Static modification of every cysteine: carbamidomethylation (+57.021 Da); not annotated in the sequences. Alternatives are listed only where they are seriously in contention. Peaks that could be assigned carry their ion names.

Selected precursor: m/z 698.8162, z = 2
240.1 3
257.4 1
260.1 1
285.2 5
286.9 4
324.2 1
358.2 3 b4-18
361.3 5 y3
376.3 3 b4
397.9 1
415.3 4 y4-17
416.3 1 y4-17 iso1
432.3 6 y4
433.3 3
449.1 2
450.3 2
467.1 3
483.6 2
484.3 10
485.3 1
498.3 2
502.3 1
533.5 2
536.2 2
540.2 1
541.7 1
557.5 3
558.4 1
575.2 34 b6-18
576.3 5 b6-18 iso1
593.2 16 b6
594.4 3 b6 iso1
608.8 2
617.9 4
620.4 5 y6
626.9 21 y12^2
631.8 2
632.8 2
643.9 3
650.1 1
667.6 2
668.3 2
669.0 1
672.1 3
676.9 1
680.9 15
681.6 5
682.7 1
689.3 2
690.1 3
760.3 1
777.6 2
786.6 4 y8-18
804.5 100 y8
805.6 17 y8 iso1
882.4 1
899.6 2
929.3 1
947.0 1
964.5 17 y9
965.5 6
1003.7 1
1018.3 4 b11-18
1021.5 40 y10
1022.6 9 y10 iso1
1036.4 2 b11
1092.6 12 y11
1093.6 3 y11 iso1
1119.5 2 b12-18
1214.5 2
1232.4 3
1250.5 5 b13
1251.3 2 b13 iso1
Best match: GSCAGCPSSTATLK
Reliability: near certain
Precursor error: +4.0 ppm | Matched intensity: 72% | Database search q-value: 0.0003 | Residues the ladder does not order: G1-S2, P7-S8, S9-T10, T12-L13

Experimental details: The sample: material: root nodule bacteroids. The protease here was trypsin. The spectra come from LTQ Orbitrap, and fragmentation was by CID. Fragment m/z values are accurate only to about 0.5.